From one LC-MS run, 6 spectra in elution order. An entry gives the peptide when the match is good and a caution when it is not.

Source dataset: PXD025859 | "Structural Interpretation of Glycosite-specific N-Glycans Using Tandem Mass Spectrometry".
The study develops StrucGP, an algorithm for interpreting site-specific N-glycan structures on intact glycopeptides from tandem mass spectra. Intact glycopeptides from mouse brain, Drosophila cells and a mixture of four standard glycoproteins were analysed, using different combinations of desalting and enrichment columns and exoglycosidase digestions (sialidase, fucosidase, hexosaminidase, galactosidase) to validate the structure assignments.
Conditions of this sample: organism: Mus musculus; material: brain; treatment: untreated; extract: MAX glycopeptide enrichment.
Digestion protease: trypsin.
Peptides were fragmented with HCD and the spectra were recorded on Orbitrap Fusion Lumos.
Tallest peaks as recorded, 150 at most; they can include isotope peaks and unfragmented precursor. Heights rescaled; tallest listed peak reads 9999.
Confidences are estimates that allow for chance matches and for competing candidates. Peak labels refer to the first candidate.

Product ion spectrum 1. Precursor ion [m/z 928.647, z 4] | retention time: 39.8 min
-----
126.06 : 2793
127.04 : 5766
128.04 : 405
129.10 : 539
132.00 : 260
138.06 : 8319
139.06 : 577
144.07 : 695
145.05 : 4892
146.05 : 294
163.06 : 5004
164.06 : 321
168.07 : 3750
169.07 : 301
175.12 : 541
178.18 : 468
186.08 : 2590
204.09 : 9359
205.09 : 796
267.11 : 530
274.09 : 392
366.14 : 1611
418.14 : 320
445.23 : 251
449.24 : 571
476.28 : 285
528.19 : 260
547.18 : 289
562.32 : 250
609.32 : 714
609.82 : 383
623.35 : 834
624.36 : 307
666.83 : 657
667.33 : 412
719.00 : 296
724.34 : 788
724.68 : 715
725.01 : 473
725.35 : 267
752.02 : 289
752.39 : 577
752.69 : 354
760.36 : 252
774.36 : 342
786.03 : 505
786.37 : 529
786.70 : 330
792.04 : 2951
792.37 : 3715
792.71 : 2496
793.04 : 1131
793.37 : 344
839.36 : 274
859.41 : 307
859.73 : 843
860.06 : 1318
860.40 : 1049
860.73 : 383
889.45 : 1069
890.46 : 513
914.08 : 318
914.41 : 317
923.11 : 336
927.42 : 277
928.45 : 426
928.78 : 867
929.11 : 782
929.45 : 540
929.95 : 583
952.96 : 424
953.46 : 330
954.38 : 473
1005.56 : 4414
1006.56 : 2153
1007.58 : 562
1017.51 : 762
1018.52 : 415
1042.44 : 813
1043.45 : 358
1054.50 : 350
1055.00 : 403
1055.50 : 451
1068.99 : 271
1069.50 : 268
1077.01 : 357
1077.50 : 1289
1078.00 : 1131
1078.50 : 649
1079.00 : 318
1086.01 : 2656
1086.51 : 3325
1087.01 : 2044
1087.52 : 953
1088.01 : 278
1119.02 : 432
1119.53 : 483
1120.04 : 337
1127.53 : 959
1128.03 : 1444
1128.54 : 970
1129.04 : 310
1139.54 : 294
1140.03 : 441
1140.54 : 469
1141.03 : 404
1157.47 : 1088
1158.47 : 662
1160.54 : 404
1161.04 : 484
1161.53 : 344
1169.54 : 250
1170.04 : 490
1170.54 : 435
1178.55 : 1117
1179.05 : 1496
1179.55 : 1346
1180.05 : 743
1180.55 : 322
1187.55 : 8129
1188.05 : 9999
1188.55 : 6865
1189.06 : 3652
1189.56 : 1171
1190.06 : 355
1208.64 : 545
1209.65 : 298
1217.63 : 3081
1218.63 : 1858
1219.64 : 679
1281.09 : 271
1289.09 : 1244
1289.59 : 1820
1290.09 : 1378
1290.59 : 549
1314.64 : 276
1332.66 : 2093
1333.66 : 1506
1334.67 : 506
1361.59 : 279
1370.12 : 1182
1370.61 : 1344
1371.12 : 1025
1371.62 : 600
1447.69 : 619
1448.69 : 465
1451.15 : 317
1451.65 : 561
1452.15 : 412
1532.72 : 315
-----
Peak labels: no assignments
First choice: unassigned

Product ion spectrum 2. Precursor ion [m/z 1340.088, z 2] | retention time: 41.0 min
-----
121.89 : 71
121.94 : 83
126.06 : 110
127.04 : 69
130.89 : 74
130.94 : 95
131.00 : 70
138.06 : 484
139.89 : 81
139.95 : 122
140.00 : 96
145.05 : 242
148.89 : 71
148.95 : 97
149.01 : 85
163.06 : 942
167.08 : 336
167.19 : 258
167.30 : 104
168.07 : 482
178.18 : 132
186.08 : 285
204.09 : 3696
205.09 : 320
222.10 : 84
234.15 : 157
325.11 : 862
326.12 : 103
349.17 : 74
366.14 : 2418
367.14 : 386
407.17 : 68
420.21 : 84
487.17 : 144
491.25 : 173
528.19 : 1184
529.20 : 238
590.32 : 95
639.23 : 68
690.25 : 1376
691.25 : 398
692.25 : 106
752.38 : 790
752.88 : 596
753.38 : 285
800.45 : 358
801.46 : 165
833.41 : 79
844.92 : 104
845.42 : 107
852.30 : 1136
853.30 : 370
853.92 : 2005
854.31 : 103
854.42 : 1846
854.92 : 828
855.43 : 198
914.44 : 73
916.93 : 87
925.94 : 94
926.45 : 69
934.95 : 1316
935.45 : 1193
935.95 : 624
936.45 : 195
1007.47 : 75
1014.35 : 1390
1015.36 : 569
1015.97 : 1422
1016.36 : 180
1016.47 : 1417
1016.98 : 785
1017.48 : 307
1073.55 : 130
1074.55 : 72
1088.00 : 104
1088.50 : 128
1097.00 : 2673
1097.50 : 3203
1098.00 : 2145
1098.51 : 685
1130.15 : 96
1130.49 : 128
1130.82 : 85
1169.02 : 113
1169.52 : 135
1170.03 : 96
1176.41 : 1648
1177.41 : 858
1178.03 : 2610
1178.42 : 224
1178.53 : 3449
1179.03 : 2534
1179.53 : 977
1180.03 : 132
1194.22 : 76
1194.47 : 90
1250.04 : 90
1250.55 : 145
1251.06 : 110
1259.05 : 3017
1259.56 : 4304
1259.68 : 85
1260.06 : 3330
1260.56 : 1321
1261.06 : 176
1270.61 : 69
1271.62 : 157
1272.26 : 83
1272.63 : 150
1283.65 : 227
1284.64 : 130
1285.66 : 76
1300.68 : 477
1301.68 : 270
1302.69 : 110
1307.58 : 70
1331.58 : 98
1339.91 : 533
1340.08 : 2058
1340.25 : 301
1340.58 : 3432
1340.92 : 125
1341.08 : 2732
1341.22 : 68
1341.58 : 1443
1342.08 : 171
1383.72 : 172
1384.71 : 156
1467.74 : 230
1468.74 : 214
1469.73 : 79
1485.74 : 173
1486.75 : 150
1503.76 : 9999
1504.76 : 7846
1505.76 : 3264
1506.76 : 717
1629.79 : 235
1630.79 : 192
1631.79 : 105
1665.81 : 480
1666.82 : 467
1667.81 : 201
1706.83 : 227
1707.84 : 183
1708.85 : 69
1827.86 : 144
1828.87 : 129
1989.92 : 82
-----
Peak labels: 1503.76 -> Y1, 1504.76 -> Y1 M+1, 204.09 -> ox HexNAc, 1340.58 -> precursor^2 M+1, 1505.76 -> Y1 M+2, 1097.50 -> Y5^2 M+1, 1341.08 -> precursor^2 M+2, 1097.00 -> Y5^2, 366.14 -> ox HexHexNAc, 1098.00 -> Y5^2 M+2, 1340.08 -> precursor^2, 853.92 -> Y2^2, 854.42 -> Y2^2 M+1, 1341.58 -> precursor^2 M+3, 1015.97 -> Y4^2, 1016.47 -> Y4^2 M+1, 934.95 -> Y3^2, 935.45 -> Y3^2 M+1, 528.19 -> ox Hex2HexNAc, 854.92 -> Y2^2 M+2, 752.38 -> Y1^2, 1016.98 -> Y4^2 M+2, 1506.76 -> Y1 M+3, 1098.51 -> Y5^2 M+3, 935.95 -> Y3^2 M+2, 752.88 -> Y1^2 M+1, 138.06 -> ox HexNAc fragment, 168.07 -> ox HexNAc-2H2O, 1300.68 -> Y0, 367.14 -> ox HexHexNAc M+1, 800.45 -> y8, 205.09 -> ox HexNAc M+1, 1017.48 -> Y4^2 M+3, 186.08 -> ox HexNAc-H2O, 753.38 -> Y1^2 M+2, 1301.68 -> Y0 M+1, 529.20 -> ox Hex2HexNAc M+1, 1706.83 -> Y2, 855.43 -> Y2^2 M+3, 936.45 -> Y3^2 M+3, 1707.84 -> Y2 M+1, 491.25 -> y5, 801.46 -> y8 M+1, 234.15 -> y2, 1073.55 -> y11, 1302.69 -> Y0 M+2, 1074.55 -> y11 M+1, 1708.85 -> Y2 M+2
First choice: LN[+1378.4757]GTDPIVAADSK - strong, 90%
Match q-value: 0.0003

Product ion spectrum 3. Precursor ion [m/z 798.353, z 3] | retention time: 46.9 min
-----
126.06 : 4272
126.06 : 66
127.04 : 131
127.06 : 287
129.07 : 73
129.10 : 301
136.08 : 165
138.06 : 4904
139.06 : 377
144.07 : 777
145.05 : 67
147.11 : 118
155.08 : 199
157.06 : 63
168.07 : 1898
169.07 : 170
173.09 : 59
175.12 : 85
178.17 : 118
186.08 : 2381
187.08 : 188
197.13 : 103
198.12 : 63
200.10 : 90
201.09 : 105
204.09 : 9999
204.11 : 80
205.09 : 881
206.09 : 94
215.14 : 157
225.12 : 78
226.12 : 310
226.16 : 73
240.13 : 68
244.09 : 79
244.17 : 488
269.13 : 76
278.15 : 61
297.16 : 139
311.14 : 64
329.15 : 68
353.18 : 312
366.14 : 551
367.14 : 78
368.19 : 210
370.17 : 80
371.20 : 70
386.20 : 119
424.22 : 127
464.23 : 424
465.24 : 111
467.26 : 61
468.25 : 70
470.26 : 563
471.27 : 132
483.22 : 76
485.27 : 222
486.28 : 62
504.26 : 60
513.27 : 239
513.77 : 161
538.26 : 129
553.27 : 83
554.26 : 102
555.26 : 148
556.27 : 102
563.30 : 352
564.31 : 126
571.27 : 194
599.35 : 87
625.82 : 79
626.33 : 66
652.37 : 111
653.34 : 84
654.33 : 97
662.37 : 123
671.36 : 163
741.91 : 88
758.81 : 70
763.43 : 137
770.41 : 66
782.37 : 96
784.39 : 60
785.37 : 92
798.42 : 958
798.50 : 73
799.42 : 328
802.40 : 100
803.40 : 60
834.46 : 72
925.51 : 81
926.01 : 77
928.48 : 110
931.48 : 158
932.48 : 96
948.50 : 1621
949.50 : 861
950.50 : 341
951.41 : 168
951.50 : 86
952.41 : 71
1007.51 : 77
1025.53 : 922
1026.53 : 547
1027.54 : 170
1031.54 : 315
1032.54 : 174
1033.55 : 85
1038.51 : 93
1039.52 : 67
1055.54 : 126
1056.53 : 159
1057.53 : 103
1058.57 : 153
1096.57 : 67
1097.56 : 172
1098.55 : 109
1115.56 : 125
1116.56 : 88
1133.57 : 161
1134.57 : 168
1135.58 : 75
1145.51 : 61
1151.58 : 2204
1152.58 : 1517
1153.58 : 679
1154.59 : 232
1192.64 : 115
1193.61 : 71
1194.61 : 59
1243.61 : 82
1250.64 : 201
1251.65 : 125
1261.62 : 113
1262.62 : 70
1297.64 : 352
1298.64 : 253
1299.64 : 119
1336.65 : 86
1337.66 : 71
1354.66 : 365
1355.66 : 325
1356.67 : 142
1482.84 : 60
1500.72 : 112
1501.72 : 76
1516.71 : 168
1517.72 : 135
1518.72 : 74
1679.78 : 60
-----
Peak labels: 204.09 -> ox HexNAc, 138.06 -> ox HexNAc fragment, 186.08 -> ox HexNAc-H2O, 1151.58 -> Y1, 168.07 -> ox HexNAc-2H2O, 948.50 -> Y0, 1152.58 -> Y1 M+1, 205.09 -> ox HexNAc M+1, 949.50 -> Y0 M+1, 144.07 -> ox HexNAc fragment, 1153.58 -> Y1 M+2, 366.14 -> ox HexHexNAc, 464.23 -> y3, 139.06 -> ox HexNAc fragment M+1, 1354.66 -> Y2, 563.30 -> y4, 1297.64 -> Y1+Fuc, 950.50 -> Y0 M+2, 1355.66 -> Y2 M+1, 129.10 -> y1-18, 1298.64 -> Y1+Fuc M+1, 1154.59 -> Y1 M+3, 485.27 -> b5, 368.19 -> b4-18, 155.08 -> internal AT-18, 187.08 -> ox HexNAc-H2O M+1, 169.07 -> ox HexNAc-2H2O M+1, 1516.71 -> Y3, 671.36 -> b6, 1356.67 -> Y2 M+2, 763.43 -> y6, 1517.72 -> Y3 M+1, 564.31 -> y4 M+1, 662.37 -> y5, 1299.64 -> Y1+Fuc M+2, 386.20 -> b4, 147.11 -> y1, 1500.72 -> Y2+Fuc, 465.24 -> y3 M+1, 802.40 -> b7, 206.09 -> ox HexNAc M+2, 951.50 -> Y0 M+3, 367.14 -> ox HexHexNAc M+1, 1501.72 -> Y2+Fuc M+1, 1518.72 -> Y3 M+2, 486.28 -> internal TVVW, 803.40 -> b7 M+1, 173.09 -> internal AT
First choice: N[+1444.5339]ATVVWMK - strong, 90%
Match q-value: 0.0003

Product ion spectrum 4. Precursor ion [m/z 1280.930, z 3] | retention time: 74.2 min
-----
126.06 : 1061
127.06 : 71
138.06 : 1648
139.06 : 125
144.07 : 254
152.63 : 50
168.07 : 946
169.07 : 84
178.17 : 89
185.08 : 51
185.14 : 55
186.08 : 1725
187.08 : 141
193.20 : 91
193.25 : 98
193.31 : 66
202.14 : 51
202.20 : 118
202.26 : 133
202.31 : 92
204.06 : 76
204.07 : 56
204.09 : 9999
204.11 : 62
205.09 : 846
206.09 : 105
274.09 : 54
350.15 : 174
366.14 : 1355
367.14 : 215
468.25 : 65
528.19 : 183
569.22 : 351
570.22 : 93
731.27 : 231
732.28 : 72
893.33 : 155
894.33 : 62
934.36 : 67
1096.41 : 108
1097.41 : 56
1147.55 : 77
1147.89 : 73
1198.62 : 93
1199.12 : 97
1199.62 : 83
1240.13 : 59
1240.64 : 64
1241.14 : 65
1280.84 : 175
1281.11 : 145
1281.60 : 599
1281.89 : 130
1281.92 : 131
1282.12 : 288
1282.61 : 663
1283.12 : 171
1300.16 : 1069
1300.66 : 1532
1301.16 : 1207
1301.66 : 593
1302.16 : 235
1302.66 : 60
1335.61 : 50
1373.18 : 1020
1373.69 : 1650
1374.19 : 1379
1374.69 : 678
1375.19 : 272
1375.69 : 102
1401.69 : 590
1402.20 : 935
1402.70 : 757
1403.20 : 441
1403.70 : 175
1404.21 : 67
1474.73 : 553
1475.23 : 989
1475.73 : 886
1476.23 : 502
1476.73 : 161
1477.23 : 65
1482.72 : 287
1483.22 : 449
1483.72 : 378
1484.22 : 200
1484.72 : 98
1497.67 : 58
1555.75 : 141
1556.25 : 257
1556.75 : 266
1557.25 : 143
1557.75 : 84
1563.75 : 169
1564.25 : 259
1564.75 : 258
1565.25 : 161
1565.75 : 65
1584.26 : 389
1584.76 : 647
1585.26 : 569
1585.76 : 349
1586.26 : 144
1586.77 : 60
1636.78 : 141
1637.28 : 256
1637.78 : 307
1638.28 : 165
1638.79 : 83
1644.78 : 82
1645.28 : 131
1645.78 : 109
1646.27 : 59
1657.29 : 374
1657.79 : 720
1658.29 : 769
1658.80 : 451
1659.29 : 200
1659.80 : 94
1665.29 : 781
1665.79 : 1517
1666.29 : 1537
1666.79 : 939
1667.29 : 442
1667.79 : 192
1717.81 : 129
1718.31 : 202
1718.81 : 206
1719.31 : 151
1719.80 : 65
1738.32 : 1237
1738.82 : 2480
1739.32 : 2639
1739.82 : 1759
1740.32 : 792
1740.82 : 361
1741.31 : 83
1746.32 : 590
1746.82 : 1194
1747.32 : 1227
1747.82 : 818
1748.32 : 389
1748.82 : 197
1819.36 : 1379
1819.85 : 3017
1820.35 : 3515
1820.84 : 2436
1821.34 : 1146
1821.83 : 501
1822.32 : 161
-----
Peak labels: no assignments
First choice: no reliable match

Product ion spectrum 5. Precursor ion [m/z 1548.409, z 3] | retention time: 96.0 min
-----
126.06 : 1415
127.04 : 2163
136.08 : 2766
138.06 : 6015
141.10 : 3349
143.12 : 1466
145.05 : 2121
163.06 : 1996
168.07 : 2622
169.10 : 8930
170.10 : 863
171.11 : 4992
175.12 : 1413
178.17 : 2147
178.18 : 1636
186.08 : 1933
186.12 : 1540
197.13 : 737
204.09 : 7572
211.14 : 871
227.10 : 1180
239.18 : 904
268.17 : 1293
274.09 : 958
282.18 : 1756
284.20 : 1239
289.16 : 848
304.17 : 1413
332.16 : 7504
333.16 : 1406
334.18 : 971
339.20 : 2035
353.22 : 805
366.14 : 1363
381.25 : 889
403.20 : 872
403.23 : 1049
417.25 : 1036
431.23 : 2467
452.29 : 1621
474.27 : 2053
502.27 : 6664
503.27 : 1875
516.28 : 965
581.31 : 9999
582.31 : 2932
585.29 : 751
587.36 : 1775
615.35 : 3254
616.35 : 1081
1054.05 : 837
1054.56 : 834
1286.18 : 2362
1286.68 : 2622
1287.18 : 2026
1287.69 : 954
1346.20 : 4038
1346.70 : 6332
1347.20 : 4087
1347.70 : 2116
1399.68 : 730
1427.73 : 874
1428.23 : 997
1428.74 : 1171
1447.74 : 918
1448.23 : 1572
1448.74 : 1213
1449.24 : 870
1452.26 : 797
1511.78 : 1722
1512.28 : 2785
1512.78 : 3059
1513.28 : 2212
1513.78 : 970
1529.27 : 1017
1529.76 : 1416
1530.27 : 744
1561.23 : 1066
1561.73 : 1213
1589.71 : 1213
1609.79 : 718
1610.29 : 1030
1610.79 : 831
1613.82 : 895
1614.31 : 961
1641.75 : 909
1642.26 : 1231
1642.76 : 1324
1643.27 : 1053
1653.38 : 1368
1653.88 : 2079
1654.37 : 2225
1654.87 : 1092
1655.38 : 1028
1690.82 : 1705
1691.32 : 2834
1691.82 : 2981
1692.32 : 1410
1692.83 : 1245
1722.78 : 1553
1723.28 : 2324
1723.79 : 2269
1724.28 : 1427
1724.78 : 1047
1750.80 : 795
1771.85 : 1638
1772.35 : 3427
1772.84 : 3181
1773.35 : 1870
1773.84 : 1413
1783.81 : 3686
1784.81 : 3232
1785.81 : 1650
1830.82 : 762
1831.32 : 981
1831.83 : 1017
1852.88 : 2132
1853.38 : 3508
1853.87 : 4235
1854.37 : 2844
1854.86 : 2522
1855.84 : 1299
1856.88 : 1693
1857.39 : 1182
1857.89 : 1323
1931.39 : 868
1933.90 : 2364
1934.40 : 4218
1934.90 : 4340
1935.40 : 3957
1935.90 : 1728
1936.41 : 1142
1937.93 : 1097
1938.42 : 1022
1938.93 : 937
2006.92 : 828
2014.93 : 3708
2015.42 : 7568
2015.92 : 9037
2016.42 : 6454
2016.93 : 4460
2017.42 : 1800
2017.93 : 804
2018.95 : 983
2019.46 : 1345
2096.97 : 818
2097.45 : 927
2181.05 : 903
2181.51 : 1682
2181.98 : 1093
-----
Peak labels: no assignments
First choice: no reliable match

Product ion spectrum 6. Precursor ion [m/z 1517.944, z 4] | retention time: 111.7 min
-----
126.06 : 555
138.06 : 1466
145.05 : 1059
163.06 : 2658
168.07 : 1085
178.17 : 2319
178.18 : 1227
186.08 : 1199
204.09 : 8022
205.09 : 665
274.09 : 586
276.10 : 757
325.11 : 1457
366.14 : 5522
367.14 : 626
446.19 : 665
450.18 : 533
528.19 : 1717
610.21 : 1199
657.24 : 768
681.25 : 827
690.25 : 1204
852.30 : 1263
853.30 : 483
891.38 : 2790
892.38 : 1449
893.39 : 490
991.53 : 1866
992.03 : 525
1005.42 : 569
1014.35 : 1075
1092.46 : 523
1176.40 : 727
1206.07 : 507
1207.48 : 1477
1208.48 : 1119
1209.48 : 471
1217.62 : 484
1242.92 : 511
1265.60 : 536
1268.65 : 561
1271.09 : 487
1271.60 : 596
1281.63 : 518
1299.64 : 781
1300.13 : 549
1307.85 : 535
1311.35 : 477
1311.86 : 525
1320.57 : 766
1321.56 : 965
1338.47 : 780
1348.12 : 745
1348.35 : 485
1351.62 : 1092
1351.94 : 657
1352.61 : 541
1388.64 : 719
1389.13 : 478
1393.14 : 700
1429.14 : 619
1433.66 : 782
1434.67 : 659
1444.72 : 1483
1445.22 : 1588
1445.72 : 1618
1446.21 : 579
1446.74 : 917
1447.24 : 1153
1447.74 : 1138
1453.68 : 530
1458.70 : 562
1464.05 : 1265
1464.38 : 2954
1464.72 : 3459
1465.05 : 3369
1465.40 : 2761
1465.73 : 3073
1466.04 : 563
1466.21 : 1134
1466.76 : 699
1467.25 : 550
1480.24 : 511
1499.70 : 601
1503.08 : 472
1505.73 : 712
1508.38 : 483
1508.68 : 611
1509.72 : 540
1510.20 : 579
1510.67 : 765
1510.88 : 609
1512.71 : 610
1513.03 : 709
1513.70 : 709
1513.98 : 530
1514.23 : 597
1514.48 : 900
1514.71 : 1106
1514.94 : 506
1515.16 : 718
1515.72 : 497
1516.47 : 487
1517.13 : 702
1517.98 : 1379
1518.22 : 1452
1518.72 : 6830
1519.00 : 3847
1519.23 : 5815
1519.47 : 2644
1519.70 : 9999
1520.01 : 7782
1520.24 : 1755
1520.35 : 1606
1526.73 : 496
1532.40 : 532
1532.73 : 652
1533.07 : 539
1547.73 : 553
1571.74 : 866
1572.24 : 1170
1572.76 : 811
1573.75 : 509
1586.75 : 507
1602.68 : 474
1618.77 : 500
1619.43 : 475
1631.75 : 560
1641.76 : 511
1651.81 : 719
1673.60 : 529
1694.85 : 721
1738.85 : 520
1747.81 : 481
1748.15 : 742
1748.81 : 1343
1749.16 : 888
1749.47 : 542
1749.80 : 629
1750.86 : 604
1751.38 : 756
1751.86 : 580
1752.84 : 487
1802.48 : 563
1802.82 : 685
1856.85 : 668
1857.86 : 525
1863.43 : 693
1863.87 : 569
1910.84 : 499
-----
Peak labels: no assignments
First choice: no peptide assigned